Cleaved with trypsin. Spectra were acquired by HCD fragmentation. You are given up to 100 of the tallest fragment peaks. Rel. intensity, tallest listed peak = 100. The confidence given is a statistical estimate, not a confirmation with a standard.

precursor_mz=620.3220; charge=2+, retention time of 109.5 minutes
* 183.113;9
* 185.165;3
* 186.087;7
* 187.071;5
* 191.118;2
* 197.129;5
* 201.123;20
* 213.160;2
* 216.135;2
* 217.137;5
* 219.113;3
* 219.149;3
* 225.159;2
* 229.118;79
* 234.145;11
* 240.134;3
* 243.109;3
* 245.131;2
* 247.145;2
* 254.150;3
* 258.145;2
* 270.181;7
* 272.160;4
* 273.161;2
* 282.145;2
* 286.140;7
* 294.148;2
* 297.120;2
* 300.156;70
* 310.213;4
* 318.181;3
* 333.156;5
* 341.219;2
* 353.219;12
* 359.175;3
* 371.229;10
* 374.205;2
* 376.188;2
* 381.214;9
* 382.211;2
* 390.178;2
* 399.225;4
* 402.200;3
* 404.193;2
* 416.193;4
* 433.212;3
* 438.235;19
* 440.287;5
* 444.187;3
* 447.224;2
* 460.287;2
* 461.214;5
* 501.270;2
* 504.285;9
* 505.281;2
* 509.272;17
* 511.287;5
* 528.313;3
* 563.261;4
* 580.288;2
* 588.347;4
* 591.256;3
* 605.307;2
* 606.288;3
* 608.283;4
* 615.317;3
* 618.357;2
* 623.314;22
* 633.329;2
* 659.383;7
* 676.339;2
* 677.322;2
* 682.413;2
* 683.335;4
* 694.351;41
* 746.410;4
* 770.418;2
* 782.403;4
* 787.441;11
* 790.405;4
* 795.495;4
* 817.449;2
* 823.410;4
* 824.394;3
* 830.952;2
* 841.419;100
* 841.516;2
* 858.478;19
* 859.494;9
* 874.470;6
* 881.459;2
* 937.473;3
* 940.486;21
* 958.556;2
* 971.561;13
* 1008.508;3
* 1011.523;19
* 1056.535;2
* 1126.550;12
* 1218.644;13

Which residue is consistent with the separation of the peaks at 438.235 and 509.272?
The two peaks differ by 71.037; this matches alanine (A), residue mass 71.037.

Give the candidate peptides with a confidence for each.
LDAVFANAGFSK
Confidence in the match: 99%

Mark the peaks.
187.07: internal DA | 191.12: internal FA-CO | 201.12: a2 | 216.14: y2-H2O | 219.11: internal FA | 219.15: internal VF-CO | 229.12: b2 | 234.15: y2 | 243.11: internal NAG | 247.15: internal VF | 272.16: a3 | 282.15: b3-H2O | 286.14: internal DAV | 300.16: b3 | 318.18: internal AVF | 333.16: internal FAN | 371.23: a4 | 381.21: y3 | 390.18: internal NAGF | 399.23: b4 | 404.19: internal FANA | 438.24: y4 | 509.27: y5 | 605.31: y6-H2O | 606.29: y6-NH3 | 623.31: y6 | 676.34: y7-H2O | 677.32: y7-NH3 | 694.35: y7 | 823.41: y8-H2O | 824.39: y8-NH3 | 841.42: y8 | 940.49: y9 | 1011.52: y10 | 1126.55: y11
Apparently also in the isolation window: ANPVLLEPIM(ox)K [z=2] - 186.09: b2 | 294.15: y2 | 382.21: b4 | 504.29: y4 | 633.33: y5 | 746.41: y6 | 859.49: y7